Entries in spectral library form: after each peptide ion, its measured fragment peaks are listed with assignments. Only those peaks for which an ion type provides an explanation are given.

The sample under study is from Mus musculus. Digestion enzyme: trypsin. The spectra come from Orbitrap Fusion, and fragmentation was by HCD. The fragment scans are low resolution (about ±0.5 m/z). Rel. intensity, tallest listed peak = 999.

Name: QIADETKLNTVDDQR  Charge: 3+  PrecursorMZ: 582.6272
'175.17','384' = y1
'214.14','471' = a2
'242.16','192' = b2
'303.19','731' = y2
'533.22','708' = y4
'576.97','999' = p-H2O 3+
'632.27','320' = y5
'717.52','355' = y12 2+
'752.72','486' = y13 2+
'847.40','352' = y7
'848.37','185' = y7 isotope
'960.52','301' = y8
Match confidence: very high, 99%